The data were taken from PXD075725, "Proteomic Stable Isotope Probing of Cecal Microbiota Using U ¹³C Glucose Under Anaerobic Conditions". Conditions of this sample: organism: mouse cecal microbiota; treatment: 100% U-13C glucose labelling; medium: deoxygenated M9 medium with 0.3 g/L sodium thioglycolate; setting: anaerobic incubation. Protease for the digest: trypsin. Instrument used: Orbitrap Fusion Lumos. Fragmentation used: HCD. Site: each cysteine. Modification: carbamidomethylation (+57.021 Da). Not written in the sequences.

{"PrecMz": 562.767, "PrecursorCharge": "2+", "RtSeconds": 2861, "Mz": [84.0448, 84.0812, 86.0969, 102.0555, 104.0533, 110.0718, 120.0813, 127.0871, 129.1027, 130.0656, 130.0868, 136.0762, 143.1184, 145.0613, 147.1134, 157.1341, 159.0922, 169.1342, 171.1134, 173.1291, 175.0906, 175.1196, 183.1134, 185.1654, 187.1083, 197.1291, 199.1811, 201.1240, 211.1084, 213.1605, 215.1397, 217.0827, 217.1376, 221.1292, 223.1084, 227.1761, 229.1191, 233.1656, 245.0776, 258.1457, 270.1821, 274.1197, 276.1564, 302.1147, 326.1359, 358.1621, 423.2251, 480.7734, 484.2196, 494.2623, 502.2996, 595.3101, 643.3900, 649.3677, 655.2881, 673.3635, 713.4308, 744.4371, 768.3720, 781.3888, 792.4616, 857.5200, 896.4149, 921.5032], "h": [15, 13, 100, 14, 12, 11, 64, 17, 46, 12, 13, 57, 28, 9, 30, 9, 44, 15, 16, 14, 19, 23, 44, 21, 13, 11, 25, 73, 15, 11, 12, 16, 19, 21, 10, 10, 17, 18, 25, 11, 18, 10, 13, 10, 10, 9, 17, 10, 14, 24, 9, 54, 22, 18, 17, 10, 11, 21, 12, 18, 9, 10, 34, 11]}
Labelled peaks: 147.11 = y1 | 276.16 = y2 | 423.23 = y3 | 494.26 = y4 | 595.31 = y5 | 781.39 = y6 | 896.41 = y7 | 229.12 = b2 | 129.10 = y1-H2O | 130.09 = y1-NH3 | 258.15 = y2-H2O | 211.11 = b2-H2O | 326.14 = b3-H2O | 102.06 = a1 | 201.12 = a2 | 84.04 = immonium E-H2O | 84.08 = immonium K-NH3 | 120.08 = immonium F | 159.09 = immonium W
ID: EVDWTAFEK
Estimated confidence: very strong, 99%
Chemical formula: C52H73N11O17
Monoisotopic mass: 1123.5186 Da
Intensity explained: 39%
Backbone bonds with an ion: 7 of 8
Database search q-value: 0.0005
Stretches of unproven order: E1-V2